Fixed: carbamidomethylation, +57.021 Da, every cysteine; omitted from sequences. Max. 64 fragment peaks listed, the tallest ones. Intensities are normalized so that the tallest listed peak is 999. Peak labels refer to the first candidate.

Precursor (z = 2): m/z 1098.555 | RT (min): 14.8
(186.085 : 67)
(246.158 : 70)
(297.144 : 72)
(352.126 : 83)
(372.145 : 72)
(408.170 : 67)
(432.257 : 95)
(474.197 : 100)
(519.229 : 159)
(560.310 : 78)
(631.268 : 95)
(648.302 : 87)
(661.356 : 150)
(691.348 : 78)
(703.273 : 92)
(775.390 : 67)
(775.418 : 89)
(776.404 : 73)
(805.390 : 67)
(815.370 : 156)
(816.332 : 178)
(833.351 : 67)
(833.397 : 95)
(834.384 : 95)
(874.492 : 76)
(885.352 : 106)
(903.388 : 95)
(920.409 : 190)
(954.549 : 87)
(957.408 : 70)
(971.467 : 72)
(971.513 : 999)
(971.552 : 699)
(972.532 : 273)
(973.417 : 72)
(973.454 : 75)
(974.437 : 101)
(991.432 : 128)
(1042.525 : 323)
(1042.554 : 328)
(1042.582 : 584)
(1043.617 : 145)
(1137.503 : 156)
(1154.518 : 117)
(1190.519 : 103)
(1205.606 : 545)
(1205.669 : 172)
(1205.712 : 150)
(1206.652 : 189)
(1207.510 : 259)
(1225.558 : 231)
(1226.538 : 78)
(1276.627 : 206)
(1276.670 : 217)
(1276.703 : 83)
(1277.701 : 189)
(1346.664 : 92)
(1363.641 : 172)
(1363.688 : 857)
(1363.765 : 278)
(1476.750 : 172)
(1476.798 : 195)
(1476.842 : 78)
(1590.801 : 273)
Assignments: b2+ = 186.09 | y2+ = 246.16 | b4+ = 372.15 | y4+ = 432.26 | b5+ = 519.23 | y5+ = 560.31 | y6+ = 661.36 | b7-NH3+ = 703.27 | y7+ = 775.42 | b8-H2O+ = 815.37 | y8+ = 874.49 | b9-NH3+ = 903.39 | b9+ = 920.41 | y9+ = 971.51 | b10-H2O+ = 973.45 | b10-NH3+ = 974.44 | b10+ = 991.43 | y10+ = 1042.55 | b11-NH3+ = 1137.50 | b11+ = 1154.52 | y11+ = 1205.61 | b12+ = 1225.56 | y12+ = 1276.67 | y13-NH3+ = 1346.66 | y13+ = 1363.69 | y14+ = 1476.80 | y15+ = 1590.80
Match: GQADFSNLSAYAPVNTQSVAR [very strong]
Elemental formula: C94H146N28O33
Monoisotopic mass: 2195.0607 Da
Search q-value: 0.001
Neutral mass: 2195.095 Da
Stretches of unproven order: G1-Q2, A3-D4, S18-V19, A20-R21

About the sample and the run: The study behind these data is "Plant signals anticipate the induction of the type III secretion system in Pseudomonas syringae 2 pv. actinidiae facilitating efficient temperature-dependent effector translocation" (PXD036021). Sampled organism(s): Pseudomonas syringae. Proteolysis was carried out with trypsin. Data acquired on TripleTOF 5600.